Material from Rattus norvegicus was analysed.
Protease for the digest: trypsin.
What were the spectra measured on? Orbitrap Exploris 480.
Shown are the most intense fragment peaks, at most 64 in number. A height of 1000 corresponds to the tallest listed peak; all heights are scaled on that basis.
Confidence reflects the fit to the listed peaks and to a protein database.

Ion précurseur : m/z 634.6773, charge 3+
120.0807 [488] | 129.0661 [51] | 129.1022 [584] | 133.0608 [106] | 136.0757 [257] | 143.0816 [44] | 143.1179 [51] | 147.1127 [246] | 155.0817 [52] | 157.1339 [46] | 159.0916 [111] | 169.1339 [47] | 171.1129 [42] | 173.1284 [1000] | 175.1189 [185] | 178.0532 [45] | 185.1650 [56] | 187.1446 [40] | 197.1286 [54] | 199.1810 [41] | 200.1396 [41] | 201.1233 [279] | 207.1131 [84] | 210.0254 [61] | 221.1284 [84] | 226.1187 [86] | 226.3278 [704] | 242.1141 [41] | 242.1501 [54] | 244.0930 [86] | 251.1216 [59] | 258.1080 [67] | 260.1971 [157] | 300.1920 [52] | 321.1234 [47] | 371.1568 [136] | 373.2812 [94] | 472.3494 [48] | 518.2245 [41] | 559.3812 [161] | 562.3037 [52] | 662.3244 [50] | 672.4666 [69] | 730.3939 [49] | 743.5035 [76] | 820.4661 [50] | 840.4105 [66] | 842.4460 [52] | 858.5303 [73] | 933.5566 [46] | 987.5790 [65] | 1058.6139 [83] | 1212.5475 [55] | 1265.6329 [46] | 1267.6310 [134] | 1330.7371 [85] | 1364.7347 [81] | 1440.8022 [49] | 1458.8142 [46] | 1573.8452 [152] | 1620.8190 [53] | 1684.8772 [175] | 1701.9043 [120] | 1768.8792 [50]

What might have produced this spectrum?
SLQDQGSKAEDAISVLLK (almost certain)

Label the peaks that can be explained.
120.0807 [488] [?] | 129.0661 [51] [?] | 129.1022 [584] [y1-H2O+] | 133.0608 [106] [?] | 136.0757 [257] [?] | 143.0816 [44] [?] | 143.1179 [51] [?] | 147.1127 [246] [y1+] | 155.0817 [52] [?] | 157.1339 [46] [?] | 159.0916 [111] [?] | 169.1339 [47] [?] | 171.1129 [42] [?] | 173.1284 [1000] [a2+] | 175.1189 [185] [?] | 178.0532 [45] [?] | 185.1650 [56] [?] | 187.1446 [40] [y3++] | 197.1286 [54] [?] | 199.1810 [41] [?] | 200.1396 [41] [internal-KA] | 201.1233 [279] [b2+] | 207.1131 [84] [?] | 210.0254 [61] [?] | 221.1284 [84] [?] | 226.1187 [86] [?] | 226.3278 [704] [?] | 242.1141 [41] [?] | 242.1501 [54] [internal-LQ] | 244.0930 [86] [internal-QD] | 251.1216 [59] [?] | 258.1080 [67] [?] | 260.1971 [157] [y2+] | 300.1920 [52] [internal-ISV] | 321.1234 [47] [?] | 371.1568 [136] [?] | 373.2812 [94] [y3+] | 472.3494 [48] [y4+] | 518.2245 [41] [?] | 559.3812 [161] [y5+] | 562.3037 [52] [?] | 662.3244 [50] [?] | 672.4666 [69] [y6+] | 730.3939 [49] [?] | 743.5035 [76] [y7+] | 820.4661 [50] [?] | 840.4105 [66] [?] | 842.4460 [52] [y16-H2O++] | 858.5303 [73] [y8+] | 933.5566 [46] [?] | 987.5790 [65] [y9+] | 1058.6139 [83] [y10+] | 1212.5475 [55] [b12-H2O+] | 1265.6329 [46] [?] | 1267.6310 [134] [?] | 1330.7371 [85] [?] | 1364.7347 [81] [?] | 1440.8022 [49] [y14-H2O+] | 1458.8142 [46] [y14+] | 1573.8452 [152] [y15+] | 1620.8190 [53] [?] | 1684.8772 [175] [y16-NH3+] | 1701.9043 [120] [y16+] | 1768.8792 [50] [?]

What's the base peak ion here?
Peak at m/z 173.1284, assigned a2+: the first 2 residues (SL), charge 1+, minus CO.